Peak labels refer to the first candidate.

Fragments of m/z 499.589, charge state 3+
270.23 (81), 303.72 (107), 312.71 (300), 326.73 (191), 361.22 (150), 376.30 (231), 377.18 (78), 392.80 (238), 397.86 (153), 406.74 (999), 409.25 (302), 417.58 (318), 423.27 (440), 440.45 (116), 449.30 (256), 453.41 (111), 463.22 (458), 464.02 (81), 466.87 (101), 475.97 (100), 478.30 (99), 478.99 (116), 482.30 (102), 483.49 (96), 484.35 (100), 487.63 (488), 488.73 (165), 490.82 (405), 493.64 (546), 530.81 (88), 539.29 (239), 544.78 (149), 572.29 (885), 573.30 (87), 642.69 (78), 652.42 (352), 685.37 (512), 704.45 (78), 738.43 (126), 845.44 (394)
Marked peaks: 409.25: y3 +FSR | 572.29: y4 +Y | 685.37: y5 +I | 845.44: y6 +C[Carbamidomethyl] | 423.27: y6^2 | 482.30: b2 +[TMT6plex]-HN[Deamidated] | 539.29: b3 +G | 270.23: b3^2 | 652.42: b4 +I | 326.73: b4^2 | 406.74: b5^2 +C[Carbamidomethyl] | 463.22: b6^2 +I | 544.78: b7^2 +Y | 397.86: b5-H2O^2 | 493.64: precursor-H2O^3 | 573.30: y4 iso1
Call: [TMT6plex]-HN[Deamidated]GIC[Carbamidomethyl]IYFSR, probability 95%
Molecular formula: C64[13C]4H102N17[15N]O18S
Theoretical neutral mass: 1495.7445 Da
Share of listed intensity explained: 59%
Observed mass: 1495.745 Da

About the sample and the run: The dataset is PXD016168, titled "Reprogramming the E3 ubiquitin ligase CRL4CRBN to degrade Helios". Sample organism: Homo sapiens. Conditions of this sample: run type: fraction series; strain: Jurkat; material: cells; health: T-cell acute lymphoblastic leukemia cell line; time: 4 hours; tmt channels: vehicle (DMSO) x3, ALV1 1 µM, ALV2 1 µM; fraction: 24. Digestion enzyme: trypsin. The instrument in this experiment was Orbitrap Fusion Lumos; ions were fragmented by CID. The fragment scans are low resolution (about ±0.5 m/z).